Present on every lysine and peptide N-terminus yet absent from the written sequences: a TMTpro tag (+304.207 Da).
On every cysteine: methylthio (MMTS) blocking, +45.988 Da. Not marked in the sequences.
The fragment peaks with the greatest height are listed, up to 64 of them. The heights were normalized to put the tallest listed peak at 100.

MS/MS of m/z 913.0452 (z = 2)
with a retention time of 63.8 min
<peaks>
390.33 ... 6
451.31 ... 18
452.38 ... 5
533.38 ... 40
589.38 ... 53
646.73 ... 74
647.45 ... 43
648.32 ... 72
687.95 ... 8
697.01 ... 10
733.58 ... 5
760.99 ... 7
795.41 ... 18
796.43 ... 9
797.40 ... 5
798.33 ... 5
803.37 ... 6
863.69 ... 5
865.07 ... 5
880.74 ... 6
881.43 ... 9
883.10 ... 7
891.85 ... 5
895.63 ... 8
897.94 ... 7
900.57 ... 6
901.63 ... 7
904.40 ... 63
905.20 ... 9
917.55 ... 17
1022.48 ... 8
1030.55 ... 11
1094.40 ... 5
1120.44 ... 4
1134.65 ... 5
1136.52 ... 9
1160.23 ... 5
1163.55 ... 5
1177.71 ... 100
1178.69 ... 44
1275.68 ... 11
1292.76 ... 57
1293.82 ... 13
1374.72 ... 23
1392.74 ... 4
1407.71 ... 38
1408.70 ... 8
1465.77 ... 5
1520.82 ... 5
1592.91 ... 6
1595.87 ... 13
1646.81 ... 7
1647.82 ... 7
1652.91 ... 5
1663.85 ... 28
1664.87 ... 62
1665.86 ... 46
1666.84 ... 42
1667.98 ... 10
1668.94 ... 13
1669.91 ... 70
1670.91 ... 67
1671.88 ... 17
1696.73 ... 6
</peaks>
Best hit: LDN[Deamidated]FINRPVK, probability 0.99
Modified residues: deamidation on N3
Molecular formula: C71[13C]14H139N17[15N]4O22
Error: +0.2 ppm
Matched intensity: 54%
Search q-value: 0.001
Protein match: Bifunctional ligase/repressor BirA (birA, P06709)
Protein positions: 268-277
Residues whose order the peaks leave open: none
Identified fragments: a1 = 390.33, y1 = 451.31, y1 13C = 452.38, b2 = 533.38, y7²⁺ = 589.38, y8²⁺ = 646.73, y3 = 647.45, b3 = 648.32, b9²⁺ = 687.95, b4 = 795.41, b4 13C = 796.43, y5-NH3 = 900.57, p-H2O²⁺ = 904.40, y5 = 917.55, b6 = 1022.48, y6 = 1030.55, y7 = 1177.71, b8 = 1275.68, y8 = 1292.76, y8 13C = 1293.82, b9 = 1374.72, y9 = 1407.71, y9 13C = 1408.70

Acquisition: Material from Homo sapiens was analysed. Digestion enzyme: trypsin. Tandem mass spectra were obtained on Orbitrap Fusion Lumos by means of CID fragmentation. The fragment scans are low resolution (about ±0.5 m/z).